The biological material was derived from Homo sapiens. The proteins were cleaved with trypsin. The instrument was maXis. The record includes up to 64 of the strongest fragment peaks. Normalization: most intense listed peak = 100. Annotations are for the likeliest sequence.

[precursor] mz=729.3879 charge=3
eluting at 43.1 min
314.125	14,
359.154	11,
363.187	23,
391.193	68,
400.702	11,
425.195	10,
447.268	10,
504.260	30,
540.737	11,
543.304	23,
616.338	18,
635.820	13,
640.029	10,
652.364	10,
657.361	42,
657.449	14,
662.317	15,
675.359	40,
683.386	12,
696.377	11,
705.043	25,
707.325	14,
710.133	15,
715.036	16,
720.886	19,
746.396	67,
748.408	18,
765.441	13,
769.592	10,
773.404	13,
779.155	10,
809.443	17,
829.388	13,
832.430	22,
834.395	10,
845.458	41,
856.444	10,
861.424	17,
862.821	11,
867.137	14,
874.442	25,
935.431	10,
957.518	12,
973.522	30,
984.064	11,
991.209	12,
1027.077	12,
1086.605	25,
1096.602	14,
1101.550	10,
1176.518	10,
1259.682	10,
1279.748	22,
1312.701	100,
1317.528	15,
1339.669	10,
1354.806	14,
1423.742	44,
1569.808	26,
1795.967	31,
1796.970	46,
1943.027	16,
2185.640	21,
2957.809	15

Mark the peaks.
504.26 → b3
675.36 → y5
720.89 → y12^2
845.46 → y7
874.44 → b6
973.52 → y8
1086.61 → y9
1312.70 → y11
1569.81 → y13
1795.97 → y15
1796.97 → y15+i
1943.03 → y16

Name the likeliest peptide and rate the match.
#1 [Carbamidomethyl]-WFLLEQPEIQVAHFPFK (fairly high, 85%)
#2 something else (very low, 15%)

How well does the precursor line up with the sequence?
The error is +2.7 ppm relative to the theoretical m/z of 729.3860.

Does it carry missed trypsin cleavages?
No missed sites.